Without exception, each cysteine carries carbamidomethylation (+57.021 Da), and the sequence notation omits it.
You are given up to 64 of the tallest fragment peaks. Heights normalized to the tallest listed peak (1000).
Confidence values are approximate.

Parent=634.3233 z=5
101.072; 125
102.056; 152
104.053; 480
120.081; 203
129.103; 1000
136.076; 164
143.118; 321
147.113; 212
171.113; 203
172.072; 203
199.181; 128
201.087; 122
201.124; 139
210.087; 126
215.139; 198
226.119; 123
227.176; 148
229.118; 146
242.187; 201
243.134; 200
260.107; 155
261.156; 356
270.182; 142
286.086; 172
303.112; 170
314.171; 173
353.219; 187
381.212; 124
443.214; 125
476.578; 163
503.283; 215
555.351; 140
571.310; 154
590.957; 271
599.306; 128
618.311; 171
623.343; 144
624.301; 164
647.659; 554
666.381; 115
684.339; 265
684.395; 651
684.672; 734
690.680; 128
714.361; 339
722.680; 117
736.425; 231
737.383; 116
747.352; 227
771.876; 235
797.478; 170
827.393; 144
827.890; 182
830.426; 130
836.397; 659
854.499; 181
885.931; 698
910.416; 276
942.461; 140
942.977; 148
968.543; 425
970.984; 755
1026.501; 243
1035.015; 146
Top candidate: LKLEAELGNMQGLVEDFKNKYEDEINK
Confidence: high, 99%
Lower-ranked matches: none
Modifications: none
Elemental formula: C139H223N35O47S
Monoisotopic mass: 3166.5856 Da
Intensity explained: 77%
Cleavages seen: 18 of 26
Protein: Keratin, type II cytoskeletal 8 (KRT8, P05787)
Protein positions: 159-185
Peaks accounted for:
mz,ion
101.07,imm Q
102.06,imm E
104.05,imm M
120.08,imm F
129.10,y1-H2O
136.08,imm Y
143.12,internal LG-CO
147.11,y1
171.11,internal LG
172.07,internal GN
201.09,internal EA
201.12,internal VE-CO
215.14,internal LE-CO
229.12,internal VE
242.19,b2
243.13,internal LE
260.11,internal MQ
261.16,y2
270.18,internal GLV
303.11,internal GNM
314.17,internal LEA
443.21,internal LEAE
476.58,y11^3
503.28,y4
555.35,b5
590.96,y14^3
618.31,y5
647.66,y16^3
666.38,b6-H2O
684.40,b6
714.36,y11^2
747.35,y6
771.88,y12^2
797.48,b7
827.39,y13-H2O^2
827.89,y13-NH3^2
836.40,y13^2
854.50,b8
885.93,y14^2
910.42,y7
968.54,b9
970.98,y16^2
1026.50,y17-NH3^2
1035.02,y17^2

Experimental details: The sample comes from Homo sapiens. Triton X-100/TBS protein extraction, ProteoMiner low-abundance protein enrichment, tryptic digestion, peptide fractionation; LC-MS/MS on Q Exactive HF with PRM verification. Sample conditions: material: kidney tissue; method: LC-MS/MS, Q Exactive HF. Protease used: trypsin. How were the ions fragmented? By HCD.